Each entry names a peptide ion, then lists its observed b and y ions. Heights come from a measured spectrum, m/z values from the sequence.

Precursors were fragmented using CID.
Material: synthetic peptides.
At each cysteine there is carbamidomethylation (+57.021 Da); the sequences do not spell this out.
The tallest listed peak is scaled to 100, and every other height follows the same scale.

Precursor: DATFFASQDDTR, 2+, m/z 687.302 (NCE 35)
721.311,100 "y_6+"
792.348,94 "y_7+"
939.417,85 "y_8+"
653.293,47 "b_6+"
506.221,43 "y_4+"
594.270,42 "y_10++"
582.256,35 "b_5+"
634.279,26 "y_5+"
1086.485,20 "y_9+"
1098.438,19 "b_10+"
543.746,18 "y_9++"
1199.485,15 "b_11+"
276.167,14 "y_2+"
868.384,14 "b_8+"
288.119,11 "b_3+"
435.187,11 "b_4+"
740.325,11 "b_7+"
391.194,7 "y_3+"
629.789,7 "y_11++"
470.212,6 "y_8++"
983.411,6 "b_9+"
396.678,2 "y_7++"
1187.533,2 "y_10+"

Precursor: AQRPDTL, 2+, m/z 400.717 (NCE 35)
356.204,100 "b_3+"
445.229,72 "y_4+"
601.330,66 "y_5+"
669.331,61 "b_6+"
335.169,37 "b_6++"
200.103,25 "b_2+"
568.284,21 "b_5+"
132.102,15 "y_1+"
233.150,15 "y_2+"
365.198,11 "y_6++"
729.389,2 "y_6+"
348.177,1 "y_3+"
453.257,1 "b_4+"

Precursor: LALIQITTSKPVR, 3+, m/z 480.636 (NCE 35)
628.390,100 "y_11++"
571.848,46 "y_10++"
663.909,32 "y_12++"
515.306,25 "y_9++"
185.128,19 "b_2+"
298.213,9 "b_3+"
451.277,9 "y_8++"
344.211,7 "y_6++"
411.297,7 "b_4+"
394.735,4 "y_7++"
186.124,2 "y_3++"
371.240,2 "y_3+"
539.355,2 "b_5+"
652.439,2 "b_6+"
753.487,2 "b_7+"
293.687,1 "y_5++"

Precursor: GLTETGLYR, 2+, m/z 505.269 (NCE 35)
420.217,100 "y_7++"
609.336,56 "y_5+"
839.426,51 "y_7+"
738.378,31 "y_6+"
338.182,28 "y_2+"
272.160,15 "b_3+"
672.356,13 "b_7+"
401.203,11 "b_4+"
451.266,11 "y_3+"
171.113,9 "b_2+"
175.119,7 "y_1+"
835.420,6 "b_8+"
559.272,5 "b_6+"
476.759,3 "y_8++"

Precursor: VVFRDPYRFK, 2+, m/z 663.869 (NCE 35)
617.341,100 "b_5+"
710.398,70 "y_5+"
517.283,6 "b_8++"
590.817,4 "b_9++"
502.314,2 "b_4+"
825.425,2 "y_6+"
564.801,1 "y_8++"